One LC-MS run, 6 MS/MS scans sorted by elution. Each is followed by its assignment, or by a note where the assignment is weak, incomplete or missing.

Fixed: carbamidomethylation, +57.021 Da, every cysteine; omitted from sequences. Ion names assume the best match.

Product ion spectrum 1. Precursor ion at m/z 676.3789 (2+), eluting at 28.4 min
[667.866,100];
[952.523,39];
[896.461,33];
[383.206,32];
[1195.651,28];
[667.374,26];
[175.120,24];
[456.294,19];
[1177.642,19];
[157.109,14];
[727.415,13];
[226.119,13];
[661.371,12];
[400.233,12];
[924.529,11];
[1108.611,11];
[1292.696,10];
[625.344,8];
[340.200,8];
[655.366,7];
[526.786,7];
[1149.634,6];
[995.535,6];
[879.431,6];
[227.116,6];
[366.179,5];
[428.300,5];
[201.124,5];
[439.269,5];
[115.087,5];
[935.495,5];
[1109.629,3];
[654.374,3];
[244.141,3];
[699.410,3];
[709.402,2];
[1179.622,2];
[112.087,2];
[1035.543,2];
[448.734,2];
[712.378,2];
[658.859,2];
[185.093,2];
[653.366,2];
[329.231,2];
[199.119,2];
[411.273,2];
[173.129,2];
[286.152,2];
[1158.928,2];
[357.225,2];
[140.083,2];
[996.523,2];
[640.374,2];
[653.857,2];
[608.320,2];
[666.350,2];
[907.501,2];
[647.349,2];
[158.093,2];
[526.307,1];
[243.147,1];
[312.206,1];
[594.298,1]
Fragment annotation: 175.120 [y(1)], 400.233 [y(3)], 625.344 [y(5)], 712.378 [y(6)], 896.461 [y(8)], 448.734 [y(8)^2], 995.535 [y(9)], 1108.611 [y(10)], 1195.651 [y(11)], 244.141 [b(2)], 357.225 [b(3)], 456.294 [b(4)], 640.374 [b(6)], 727.415 [b(7)], 952.523 [b(9)], 1177.642 [b(11)], 157.109 [y(1)-H2O], 158.093 [y(1)-NH3], 286.152 [y(2)-NH3], 383.206 [y(3)-NH3], 608.320 [y(5)-NH3], 879.431 [y(8)-NH3], 227.116 [b(2)-NH3], 340.200 [b(3)-NH3], 439.269 [b(4)-NH3], 709.402 [b(7)-H2O], 935.495 [b(9)-NH3], 329.231 [a(3)], 428.300 [a(4)], 924.529 [a(9)], 1149.634 [a(11)], 667.374 [precursor-H2O^2], 667.866 [precursor-NH3^2], 173.129 [int(SI-CO)], 185.093 [int(PS)], 201.124 [int(SI)], 226.119 [int(PQ)], 112.087 [immonium R-NH3]
Match: RSIVPSSPQPQR (confidence 99%)
Molecular formula: C57H98N20O18; Calculated mass: 1350.7368 Da; Share of listed intensity explained: 85%; Residues whose order the peaks leave open: P5-S6, P8-Q9, P10-Q11

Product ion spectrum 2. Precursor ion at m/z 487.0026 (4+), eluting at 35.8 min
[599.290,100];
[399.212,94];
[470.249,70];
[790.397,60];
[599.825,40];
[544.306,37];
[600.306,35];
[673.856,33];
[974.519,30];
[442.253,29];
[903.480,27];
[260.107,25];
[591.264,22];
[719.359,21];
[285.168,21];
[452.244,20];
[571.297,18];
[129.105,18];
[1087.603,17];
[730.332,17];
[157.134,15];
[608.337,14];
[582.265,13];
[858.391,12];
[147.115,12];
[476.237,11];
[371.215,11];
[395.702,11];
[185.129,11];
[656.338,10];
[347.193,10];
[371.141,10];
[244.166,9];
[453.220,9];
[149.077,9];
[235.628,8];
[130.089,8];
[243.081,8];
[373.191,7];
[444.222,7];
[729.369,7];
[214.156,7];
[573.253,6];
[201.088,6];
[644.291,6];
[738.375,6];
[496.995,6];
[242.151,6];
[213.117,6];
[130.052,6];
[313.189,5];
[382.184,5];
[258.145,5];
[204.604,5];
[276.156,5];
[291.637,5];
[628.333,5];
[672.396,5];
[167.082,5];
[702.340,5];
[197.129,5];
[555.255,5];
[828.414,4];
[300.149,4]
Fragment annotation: 147.115 [y(1)], 276.156 [y(2)], 347.193 [y(3)], 476.237 [y(4)], 591.264 [y(5)], 719.359 [y(6)], 790.397 [y(7)], 395.702 [y(7)^2], 903.480 [y(8)], 452.244 [y(8)^2], 974.519 [y(9)], 1087.603 [y(10)], 544.306 [y(10)^2], 608.337 [y(11)^2], 673.856 [y(12)^2], 738.375 [y(13)^2], 285.168 [b(2)], 399.212 [b(3)], 470.249 [b(4)], 235.628 [b(4)^2], 599.290 [b(5)], 300.149 [b(5)^2], 730.332 [b(6)], 858.391 [b(7)], 130.089 [y(1)-NH3], 258.145 [y(2)-H2O], 573.253 [y(5)-H2O], 599.825 [y(11)-NH3^2], 729.369 [y(13)-H2O^2], 382.184 [b(3)-NH3], 453.220 [b(4)-NH3], 582.265 [b(5)-NH3], 291.637 [b(5)-NH3^2], 371.215 [a(3)], 442.253 [a(4)], 571.297 [a(5)], 702.340 [a(6)], 157.134 [int(LA-CO)], 185.129 [int(LA)], 201.088 [int(AE)], 214.156 [int(QL-CO)], 242.151 [int(QL)], 260.107 [int(MQ)], 313.189 [int(QLA)], 373.191 [int(MQL)]
Match: RQNAEMQLAIAKDEAEK (confidence 99%)
Molecular formula: C80H137N25O29S; Calculated mass: 1943.9735 Da; Share of listed intensity explained: 85%; Residues whose order the peaks leave open: R1-Q2

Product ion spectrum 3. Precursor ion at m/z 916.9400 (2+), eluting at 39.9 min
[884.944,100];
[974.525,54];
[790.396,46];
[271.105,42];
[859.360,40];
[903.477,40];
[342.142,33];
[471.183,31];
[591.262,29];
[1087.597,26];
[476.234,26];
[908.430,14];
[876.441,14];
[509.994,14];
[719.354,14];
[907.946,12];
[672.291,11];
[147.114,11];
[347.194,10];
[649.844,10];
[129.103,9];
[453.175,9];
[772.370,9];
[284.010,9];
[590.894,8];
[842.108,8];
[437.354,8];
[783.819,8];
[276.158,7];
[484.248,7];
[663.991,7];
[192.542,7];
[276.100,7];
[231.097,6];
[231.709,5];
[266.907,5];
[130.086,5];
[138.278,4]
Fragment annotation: 147.114 [y(1)], 276.158 [y(2)], 347.194 [y(3)], 476.234 [y(4)], 591.262 [y(5)], 719.354 [y(6)], 790.396 [y(7)], 903.477 [y(8)], 974.525 [y(9)], 1087.597 [y(10)], 859.360 [b(7)], 129.103 [y(1)-H2O], 130.086 [y(1)-NH3], 772.370 [y(7)-H2O], 907.946 [precursor-H2O^2], 908.430 [precursor-NH3^2]
Match: [Carbamyl]-QN[Deamidated]AEMQLAIAKDEAEK (confidence 50%) or [Carbamyl]-QNAEMQ[Deamidated]LAIAKDEAEK (confidence 40%) or [Carbamyl]-Q[Deamidated]NAEMQLAIAKDEAEK (confidence 10%)
The fragments leave the site open.

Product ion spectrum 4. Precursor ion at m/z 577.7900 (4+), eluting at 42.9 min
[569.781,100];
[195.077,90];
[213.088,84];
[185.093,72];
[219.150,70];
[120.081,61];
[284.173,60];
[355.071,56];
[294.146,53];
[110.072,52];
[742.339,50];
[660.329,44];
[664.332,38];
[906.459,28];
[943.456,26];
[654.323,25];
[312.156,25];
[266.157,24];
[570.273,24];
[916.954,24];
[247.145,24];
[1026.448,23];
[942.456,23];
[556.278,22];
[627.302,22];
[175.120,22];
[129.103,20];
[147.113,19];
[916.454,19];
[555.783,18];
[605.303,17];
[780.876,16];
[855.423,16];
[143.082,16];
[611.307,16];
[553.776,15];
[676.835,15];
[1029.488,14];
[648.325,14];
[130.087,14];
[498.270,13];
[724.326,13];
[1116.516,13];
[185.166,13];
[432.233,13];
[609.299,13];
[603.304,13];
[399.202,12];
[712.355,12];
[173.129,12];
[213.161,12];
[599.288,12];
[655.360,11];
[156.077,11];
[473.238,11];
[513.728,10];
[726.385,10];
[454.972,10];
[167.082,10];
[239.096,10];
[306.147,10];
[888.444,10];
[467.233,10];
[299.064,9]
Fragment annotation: 147.113 [y(1)], 284.173 [y(2)], 399.202 [y(3)], 498.270 [y(4)], 742.339 [y(6)], 855.423 [y(7)], 942.456 [y(8)], 1029.488 [y(9)], 1116.516 [y(10)], 712.355 [y(13)^2], 780.876 [y(14)^2], 916.454 [y(17)^2], 611.307 [y(17)^3], 660.329 [y(18)^3], 129.103 [y(1)-H2O], 130.087 [y(1)-NH3], 609.299 [y(5)-H2O], 724.326 [y(6)-H2O], 213.088 [b(2)-H2O], 312.156 [b(3)-H2O], 306.147 [int(FGT)], 110.072 [immonium H], 120.081 [immonium F], 916.954 [y(17)^2 isotope], 943.456 [y(8) isotope]
Match: [Acetyl]-STVFGTLHVAHSSSLDEVDHK (confidence 99%)
Molecular formula: C100H154N28O35; Calculated mass: 2307.1131 Da; Share of listed intensity explained: 41%; Residues whose order the peaks leave open: S1-V3, G5-L7, V9-H11, D16-E17

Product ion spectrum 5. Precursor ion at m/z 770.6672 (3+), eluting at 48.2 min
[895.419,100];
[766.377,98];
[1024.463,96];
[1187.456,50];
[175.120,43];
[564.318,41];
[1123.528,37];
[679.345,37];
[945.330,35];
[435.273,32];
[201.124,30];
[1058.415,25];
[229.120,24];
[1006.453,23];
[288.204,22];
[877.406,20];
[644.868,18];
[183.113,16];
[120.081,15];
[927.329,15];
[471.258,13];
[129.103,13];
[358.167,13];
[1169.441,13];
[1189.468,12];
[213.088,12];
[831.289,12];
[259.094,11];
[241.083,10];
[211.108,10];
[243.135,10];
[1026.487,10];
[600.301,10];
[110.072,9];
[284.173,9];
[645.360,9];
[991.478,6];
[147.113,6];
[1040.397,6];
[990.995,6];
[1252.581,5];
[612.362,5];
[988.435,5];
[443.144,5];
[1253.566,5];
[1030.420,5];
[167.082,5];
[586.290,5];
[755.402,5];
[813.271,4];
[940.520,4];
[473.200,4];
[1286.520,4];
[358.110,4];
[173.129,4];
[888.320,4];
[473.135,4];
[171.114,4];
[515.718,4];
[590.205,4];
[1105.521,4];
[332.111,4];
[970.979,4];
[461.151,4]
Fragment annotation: 175.120 [y(1)], 288.204 [y(2)], 435.273 [y(3)], 564.318 [y(4)], 679.345 [y(5)], 766.377 [y(6)], 895.419 [y(7)], 1024.463 [y(8)], 1123.528 [y(9)], 1252.581 [y(10)], 358.110 [b(3)], 473.135 [b(4)], 831.289 [b(7)], 945.330 [b(9)], 1058.415 [b(10)], 1187.456 [b(11)], 1286.520 [b(12)], 877.406 [y(7)-H2O], 1006.453 [y(8)-H2O], 1105.521 [y(9)-H2O], 813.271 [b(7)-H2O], 1040.397 [b(10)-H2O], 1169.441 [b(11)-H2O], 1030.420 [a(10)], 171.114 [int(GI)], 201.124 [int(EV-CO)], 211.108 [int(EV-H2O)], 229.120 [int(EV)], 241.083 [int(EE-H2O)], 243.135 [int(IE)], 259.094 [int(EE)], 332.111 [int(ESD)], 461.151 [int(EESD)], 120.081 [immonium F]
Match: [Gln->pyro-Glu]-QMDDDKDGGIEVEESDEFIR (confidence 99%)
Molecular formula: C95H144N24O41S; Calculated mass: 2308.9642 Da; Share of listed intensity explained: 78%; Residues whose order the peaks leave open: Q1-D3, D5-D7

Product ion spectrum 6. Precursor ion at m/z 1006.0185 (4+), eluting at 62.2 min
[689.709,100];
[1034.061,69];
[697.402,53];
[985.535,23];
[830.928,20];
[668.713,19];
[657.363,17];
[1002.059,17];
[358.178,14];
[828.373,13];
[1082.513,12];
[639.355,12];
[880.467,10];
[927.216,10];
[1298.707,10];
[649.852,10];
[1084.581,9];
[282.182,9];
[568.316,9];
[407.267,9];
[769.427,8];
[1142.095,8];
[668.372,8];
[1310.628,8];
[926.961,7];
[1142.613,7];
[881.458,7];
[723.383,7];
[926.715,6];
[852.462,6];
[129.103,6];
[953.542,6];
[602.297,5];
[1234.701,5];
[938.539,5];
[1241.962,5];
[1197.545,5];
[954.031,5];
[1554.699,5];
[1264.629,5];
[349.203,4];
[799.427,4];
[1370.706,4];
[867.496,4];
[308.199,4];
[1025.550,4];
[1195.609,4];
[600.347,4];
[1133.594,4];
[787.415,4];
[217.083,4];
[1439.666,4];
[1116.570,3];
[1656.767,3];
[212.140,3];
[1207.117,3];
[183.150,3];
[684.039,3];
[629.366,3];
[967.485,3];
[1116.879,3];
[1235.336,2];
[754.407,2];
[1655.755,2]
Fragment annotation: 600.347 [y(6)], 697.402 [y(7)], 349.203 [y(7)^2], 1298.707 [y(13)], 649.852 [y(13)^2], 723.383 [y(14)^2], 787.415 [y(15)^2], 830.928 [y(16)^2], 880.467 [y(17)^2], 985.535 [y(19)^2], 1034.061 [y(20)^2], 689.709 [y(20)^3], 1084.581 [y(21)^2], 1142.095 [y(22)^2], 657.363 [b(6)], 754.407 [b(7)], 867.496 [b(8)], 938.539 [b(9)], 1025.550 [y(10)-H2O], 1234.701 [y(13)-CH4SO], 1002.059 [y(20)-CH4SO^2], 1133.594 [y(22)-NH3^2], 282.182 [b(3)-H2O], 639.355 [b(6)-H2O], 629.366 [a(6)], 217.083 [int(DT)], 308.199 [int(IPP)], 358.178 [int(PPY)], 407.267 [int(PPIV)], 568.316 [int(PPYPI)], 602.297 [int(PGTM[Oxidation]AK)]
Match: VSIPPYPIAGGVDDLDEDTPPIVSQFPGTM[Oxidation]AKPPGSLAR (confidence 90%)
Molecular formula: C180H282N44O58S; Calculated mass: 4020.0190 Da; Share of listed intensity explained: 70%; Residues whose order the peaks leave open: V1-Y6, G10-E17, P21-I22, P27-K32, P34-R39

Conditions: Species: Homo sapiens. The peptides result from digestion with trypsin. Fragmented by HCD.